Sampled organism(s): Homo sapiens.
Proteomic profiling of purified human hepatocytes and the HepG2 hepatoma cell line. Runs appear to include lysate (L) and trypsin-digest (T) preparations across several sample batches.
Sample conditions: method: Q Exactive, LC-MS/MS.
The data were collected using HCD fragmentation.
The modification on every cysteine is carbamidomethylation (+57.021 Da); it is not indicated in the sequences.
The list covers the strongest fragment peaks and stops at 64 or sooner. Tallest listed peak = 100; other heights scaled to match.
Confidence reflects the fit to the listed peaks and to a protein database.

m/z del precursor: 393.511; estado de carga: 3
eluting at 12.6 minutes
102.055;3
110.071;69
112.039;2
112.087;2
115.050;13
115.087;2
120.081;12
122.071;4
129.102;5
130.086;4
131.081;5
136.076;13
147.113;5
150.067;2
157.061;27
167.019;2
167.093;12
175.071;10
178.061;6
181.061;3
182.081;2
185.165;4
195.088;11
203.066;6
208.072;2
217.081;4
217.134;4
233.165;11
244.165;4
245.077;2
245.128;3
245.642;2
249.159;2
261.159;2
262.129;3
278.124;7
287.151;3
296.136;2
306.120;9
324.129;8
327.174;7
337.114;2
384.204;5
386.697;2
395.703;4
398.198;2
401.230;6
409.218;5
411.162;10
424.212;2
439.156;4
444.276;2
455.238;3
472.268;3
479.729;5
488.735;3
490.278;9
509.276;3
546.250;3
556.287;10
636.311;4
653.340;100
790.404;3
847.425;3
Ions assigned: 182.081 y1 +Y, 409.218 y3 +RA, 556.287 y4 +F, 653.340 y5 +P, 327.174 y5(2+), 790.404 y6 +H, 395.703 y6(2+), 847.425 y7 +G, 424.212 y7(2+), 488.735 y8(2+) +E, 546.250 y9(2+) +D, 203.066 b2 +SD, 636.311 y5-NH3, 479.729 y8-H2O(2+), 175.071 a2, 167.093 internal-GH-CO, 195.088 internal-GH, 217.081 internal-DE-CO, 217.134 internal-PF-CO, 245.077 internal-DE, 245.128 internal-PF, 306.120 internal-EGH-H2O, 324.129 internal-EGH, 401.230 internal-PFR, 439.156 internal-DEGH, 472.268 internal-PFRA, 102.055 Imm-E, 110.071 Imm-H, 112.087 Imm-R-NH3, 120.081 Imm-F, 136.076 Imm-Y
ID: SDEGHPFRAY
Confidence in the match: 0.99
Runners-up: none
Modified residues: none
Elemental formula: C52H71N15O17
Residues the ladder does not order: R8-A9